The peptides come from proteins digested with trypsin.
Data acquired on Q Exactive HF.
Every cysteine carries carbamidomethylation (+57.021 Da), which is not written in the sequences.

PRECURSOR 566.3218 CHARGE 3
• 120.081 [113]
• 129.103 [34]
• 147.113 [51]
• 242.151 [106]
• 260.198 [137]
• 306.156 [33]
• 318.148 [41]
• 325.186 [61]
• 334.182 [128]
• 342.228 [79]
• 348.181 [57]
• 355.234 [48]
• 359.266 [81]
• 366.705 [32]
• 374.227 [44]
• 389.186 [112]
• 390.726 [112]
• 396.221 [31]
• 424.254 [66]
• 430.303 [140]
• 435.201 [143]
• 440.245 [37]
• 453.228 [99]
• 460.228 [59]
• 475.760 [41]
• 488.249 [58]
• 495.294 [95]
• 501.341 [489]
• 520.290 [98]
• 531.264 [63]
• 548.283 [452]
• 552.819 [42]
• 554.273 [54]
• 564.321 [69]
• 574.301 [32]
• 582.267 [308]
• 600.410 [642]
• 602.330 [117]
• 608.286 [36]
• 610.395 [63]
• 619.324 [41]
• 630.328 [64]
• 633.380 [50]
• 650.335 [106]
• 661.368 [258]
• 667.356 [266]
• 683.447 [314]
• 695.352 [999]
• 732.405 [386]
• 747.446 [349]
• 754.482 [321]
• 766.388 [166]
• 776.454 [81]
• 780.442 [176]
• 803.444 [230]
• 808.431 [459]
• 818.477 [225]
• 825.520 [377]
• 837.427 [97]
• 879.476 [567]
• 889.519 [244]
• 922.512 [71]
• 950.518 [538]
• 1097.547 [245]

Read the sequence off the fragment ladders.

The neutral mass is 1695.944 Da for the 3+ precursor at m/z 566.3218.

y ladder as read from the C-terminus, with water plus a proton (19.018) as the base:
y1 147.113: +128.095 = K
y2 260.198: +113.085 = L/I
y3 359.266: +99.068 = V
y4 430.303: +71.037 = A
y5 501.341: +71.038 = A
y6 600.410: +99.069 = V
y7 747.446: +147.036 = M(+15.99)
y8 818.477: +71.031 = A
y9 889.519: +71.042 = A
From the last y ion to the whole peptide (MH+): 807.43 = an unassigned stretch

b ions read from the N-terminal end; the starting point is a proton (1.007):
b? 453.228: +452.221 = an unassigned stretch
b? 582.267: +129.039 = E
b? 695.352: +113.085 = L/I
b? 808.431: +113.079 = L/I
b? 879.476: +71.045 = A
b? 950.518: +71.042 = A
b? 1097.547: +147.029 = M(+15.99)

From these steps alone: [452.221 Da]ELLAAM(ox)VAAVLK. Read L as L or I.

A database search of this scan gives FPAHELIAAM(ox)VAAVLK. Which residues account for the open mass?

452.221 = FPAH (calculated 452.217)
Its calculated mass is 1695.938 Da, and the precursor gives 1695.944.

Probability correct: 99%
What each peak is: 695.352: b6; 600.410: y6; 879.476: b8; 950.518: b9; 501.341: y5; 808.431: b7; 548.283: int. PAHEL; 825.520: y9-64; 747.446: y7; 754.482: y8-64; 683.447: y7-64; 582.267: b5; 667.356: a6; 661.368: int. PAHELI; 1097.547: b10; 889.519: y9; 818.477: y8; 780.442: a7; 435.201: int. PAHE; 430.303: y4; 260.198: y2; 120.081: immonium F; 389.186: int. AAM(ox)V; 242.151: int. VAA; 453.228: b4; 359.266: y3; 342.228: y7-64(2+); 922.512: a9; 348.181: b6(2+); 554.273: a5; 147.113: y1; 355.234: int. AAVL; 374.227: y7(2+); 318.148: int. AM(ox)V; 475.760: b9(2+); 440.245: b8(2+); 129.103: y1-18; 306.156: int. PAH